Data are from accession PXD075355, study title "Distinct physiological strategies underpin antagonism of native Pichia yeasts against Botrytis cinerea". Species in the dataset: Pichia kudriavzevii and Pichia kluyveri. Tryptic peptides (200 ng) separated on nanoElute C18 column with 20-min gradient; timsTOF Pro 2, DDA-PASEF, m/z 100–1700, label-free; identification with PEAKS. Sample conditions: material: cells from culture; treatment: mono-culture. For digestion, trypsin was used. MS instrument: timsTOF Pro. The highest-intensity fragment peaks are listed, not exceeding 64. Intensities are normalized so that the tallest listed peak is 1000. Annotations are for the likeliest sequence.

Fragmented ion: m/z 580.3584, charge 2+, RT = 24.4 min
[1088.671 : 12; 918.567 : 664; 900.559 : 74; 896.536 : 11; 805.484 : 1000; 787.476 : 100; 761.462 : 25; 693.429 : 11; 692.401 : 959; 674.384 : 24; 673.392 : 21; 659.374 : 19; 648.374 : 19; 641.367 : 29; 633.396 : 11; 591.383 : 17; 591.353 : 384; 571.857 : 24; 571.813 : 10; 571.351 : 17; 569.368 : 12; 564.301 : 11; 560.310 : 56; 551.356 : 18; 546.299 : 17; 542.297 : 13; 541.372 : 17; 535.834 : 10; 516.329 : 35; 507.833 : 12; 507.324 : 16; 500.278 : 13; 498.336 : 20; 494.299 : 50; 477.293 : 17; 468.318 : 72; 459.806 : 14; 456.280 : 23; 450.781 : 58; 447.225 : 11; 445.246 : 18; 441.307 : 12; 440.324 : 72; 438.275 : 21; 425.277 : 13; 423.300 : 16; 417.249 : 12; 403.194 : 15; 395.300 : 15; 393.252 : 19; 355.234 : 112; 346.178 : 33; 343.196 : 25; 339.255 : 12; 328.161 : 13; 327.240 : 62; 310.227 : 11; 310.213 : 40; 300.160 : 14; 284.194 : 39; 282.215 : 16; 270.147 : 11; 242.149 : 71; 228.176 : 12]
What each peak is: y7 805.484 | y6 692.401 | y8 918.567 | y5 591.353 | b4 355.234 | y7-H2O 787.476 | y8-H2O 900.559 | a5 440.324 | b5 468.318 | b3 242.149 | a4 327.240 | y8-H2O^2 450.781 | y4 494.299 | y9^2 516.329 | int PTF 346.178 | y6-H2O 674.384 | y3 393.252 | b6-H2O 551.356 | int PTFV 445.246 | parent-H2O^2 571.351 | a6 541.372 | y9-H2O^2 507.324 | int LLTP 425.277 | b6 569.368 | y10 1088.671 | int ILLT 441.307 | int TPTF 447.225 | b9-H2O 896.536 | y10-H2O^2 535.834
Rank 1: AGILLTPTFVK (confidence 0.99)
Elemental formula: C56H94N12O14 | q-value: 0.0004 | Observed mass: 1158.702 Da | Order taken from the database: F9-K11